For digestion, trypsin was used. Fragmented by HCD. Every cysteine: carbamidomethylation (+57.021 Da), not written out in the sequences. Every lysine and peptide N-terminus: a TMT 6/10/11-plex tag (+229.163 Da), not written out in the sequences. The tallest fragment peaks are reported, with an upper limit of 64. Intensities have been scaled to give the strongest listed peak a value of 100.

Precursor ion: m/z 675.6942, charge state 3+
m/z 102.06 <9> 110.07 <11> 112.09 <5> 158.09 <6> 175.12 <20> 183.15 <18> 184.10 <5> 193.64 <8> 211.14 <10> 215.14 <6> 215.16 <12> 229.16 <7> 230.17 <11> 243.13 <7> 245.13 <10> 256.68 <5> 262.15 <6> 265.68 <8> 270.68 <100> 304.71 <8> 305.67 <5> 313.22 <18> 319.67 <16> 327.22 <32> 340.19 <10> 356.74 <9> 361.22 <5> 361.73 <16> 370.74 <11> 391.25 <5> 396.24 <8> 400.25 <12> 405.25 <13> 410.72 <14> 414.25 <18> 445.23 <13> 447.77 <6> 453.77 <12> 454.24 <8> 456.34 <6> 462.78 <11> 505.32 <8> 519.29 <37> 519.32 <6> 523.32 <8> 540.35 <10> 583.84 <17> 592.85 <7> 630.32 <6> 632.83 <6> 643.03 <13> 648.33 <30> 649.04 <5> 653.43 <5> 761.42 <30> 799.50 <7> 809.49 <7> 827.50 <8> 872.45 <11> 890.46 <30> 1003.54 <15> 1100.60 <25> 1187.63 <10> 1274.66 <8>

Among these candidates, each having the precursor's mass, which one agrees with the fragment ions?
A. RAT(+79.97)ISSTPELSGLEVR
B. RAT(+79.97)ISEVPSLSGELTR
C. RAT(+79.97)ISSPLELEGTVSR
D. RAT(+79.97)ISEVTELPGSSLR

C

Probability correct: 99%
Ions assigned:
270.68	b3-H3PO4^2
519.29	y5
327.22	b4-H3PO4^2
761.42	y7
890.46	y8
648.33	y6
1100.60	y10
175.12	y1
414.25	b6-H3PO4^2
183.15	internal-PL-CO
583.84	b9-H3PO4^2
319.67	b3^2
1003.54	y9
410.72	b5-H2O^2
643.03	precursor-H3PO4^3
370.74	b5-H3PO4^2
230.17	intact tag
462.78	b7-H3PO4^2
872.45	y8-H2O
211.14	internal-PL
245.13	y2-NH3
340.19	internal-PLE
1187.63	y11
540.35	b3-H3PO4
102.06	immonium E
827.50	b6-H3PO4
1274.66	y12
193.64	b1^2
454.24	b6-H2O^2
229.16	b2^2
243.13	internal-LE
215.14	internal-LE-CO
519.32	b8-H3PO4^2
632.83	b9^2
262.15	y2
630.32	y6-H2O
158.09	y1-NH3
112.09	immonium R-NH3
653.43	b4-H3PO4
361.22	y3